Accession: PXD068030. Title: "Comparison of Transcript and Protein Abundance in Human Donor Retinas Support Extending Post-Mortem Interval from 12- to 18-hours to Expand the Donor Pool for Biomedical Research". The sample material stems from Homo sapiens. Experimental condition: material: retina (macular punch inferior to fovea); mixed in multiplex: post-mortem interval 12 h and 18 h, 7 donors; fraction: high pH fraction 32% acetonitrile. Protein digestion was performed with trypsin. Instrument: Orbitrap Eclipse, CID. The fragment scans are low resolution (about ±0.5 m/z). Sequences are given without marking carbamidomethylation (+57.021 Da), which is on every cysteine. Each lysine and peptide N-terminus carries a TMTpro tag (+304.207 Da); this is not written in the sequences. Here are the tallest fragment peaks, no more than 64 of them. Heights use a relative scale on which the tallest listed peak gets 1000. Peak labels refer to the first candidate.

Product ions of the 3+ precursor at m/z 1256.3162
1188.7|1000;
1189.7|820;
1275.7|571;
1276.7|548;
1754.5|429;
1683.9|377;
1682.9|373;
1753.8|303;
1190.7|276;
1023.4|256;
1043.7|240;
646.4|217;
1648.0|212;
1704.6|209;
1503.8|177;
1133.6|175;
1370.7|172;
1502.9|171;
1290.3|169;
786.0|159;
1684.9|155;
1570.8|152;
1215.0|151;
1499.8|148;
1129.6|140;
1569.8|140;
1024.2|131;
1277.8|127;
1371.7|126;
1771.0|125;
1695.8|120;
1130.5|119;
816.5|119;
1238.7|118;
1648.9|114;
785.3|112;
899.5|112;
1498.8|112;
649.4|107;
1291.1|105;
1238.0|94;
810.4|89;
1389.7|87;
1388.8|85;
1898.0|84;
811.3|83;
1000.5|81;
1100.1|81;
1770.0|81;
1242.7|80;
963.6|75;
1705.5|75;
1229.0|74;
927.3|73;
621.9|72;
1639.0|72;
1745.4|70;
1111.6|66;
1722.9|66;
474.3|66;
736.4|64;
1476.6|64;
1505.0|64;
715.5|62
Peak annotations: y(10) at 1188.7; y(10) isotope at 1189.7; y(11) at 1275.7; y(11) isotope at 1276.7; b(13) isotope at 1683.9; b(13) at 1682.9; b(29)(2+) at 1753.8; b(16)(2+) at 1023.4; y(13) isotope at 1503.8; b(10) at 1370.7; y(13) at 1502.9; b(21)(2+) at 1290.3; b(12) isotope at 1570.8; b(8) at 1129.6; b(12) at 1569.8; b(10) isotope at 1371.7; b(8) isotope at 1130.5; y(7) at 816.5; b(6) at 899.5; b(11) at 1498.8; b(4) at 649.4; y(12) isotope at 1389.7; y(12) at 1388.8; b(15) at 1898.0; b(7) at 1000.5; b(14) at 1770.0; b(9) at 1242.7; y(8) at 963.6; b(9)(2+) at 621.9; b(8)-18 at 1111.6; y(15) at 1722.9; y(4) at 474.3; b(5) at 736.4; b(24)(2+) at 1476.6; y(6) at 715.5
Matches: {"SGSISYTELQQALSQM(+15.99)GYNLSPQFTQLLVSR": "firm"}
Formula: C159[13C]7H265N41[15N]2O54S; Intensity explained: 63%; Cleavages seen: 22 of 30; Residues whose order the peaks leave open: S1-I4, G17-Y18, P22-Q23, Q26-L27, L28-V29, S30-R31